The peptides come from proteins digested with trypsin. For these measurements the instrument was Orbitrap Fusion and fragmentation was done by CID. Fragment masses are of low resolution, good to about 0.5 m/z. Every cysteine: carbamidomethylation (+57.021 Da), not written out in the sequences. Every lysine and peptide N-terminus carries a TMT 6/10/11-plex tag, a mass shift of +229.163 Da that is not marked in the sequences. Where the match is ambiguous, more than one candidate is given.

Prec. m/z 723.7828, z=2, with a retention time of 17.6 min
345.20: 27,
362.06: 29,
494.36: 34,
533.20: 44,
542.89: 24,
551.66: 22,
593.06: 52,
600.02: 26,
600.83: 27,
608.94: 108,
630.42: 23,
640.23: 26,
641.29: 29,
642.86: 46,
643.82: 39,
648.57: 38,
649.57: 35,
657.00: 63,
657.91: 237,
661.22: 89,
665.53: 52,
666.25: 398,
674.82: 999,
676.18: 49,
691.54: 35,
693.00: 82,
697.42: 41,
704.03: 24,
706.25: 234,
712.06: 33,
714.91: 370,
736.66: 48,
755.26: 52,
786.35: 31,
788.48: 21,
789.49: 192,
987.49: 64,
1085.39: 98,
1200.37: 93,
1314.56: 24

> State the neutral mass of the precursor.
The expression (m/z − 1.00728) × 2 evaluates to 1445.551 Da.

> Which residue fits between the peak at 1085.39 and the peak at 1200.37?
The gap is 114.98, which matches aspartate (D), residue mass 115.03.

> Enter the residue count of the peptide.
10 residues.

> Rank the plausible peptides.
#1 SDTQQS[+79.9663]EDNN, confident, 99%

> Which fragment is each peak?
362.06,y3
533.20,b3
640.23,y5-18
657.91,y5
661.22,b4
674.82,prec-98^2
714.91,prec-18^2
789.49,b5
987.49,b7-98
1085.39,b7
1200.37,b8
1314.56,b9

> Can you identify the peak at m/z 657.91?
m/z 657.91 corresponds to y5, i.e. the last 5 residues (SEDNN), charge 1+.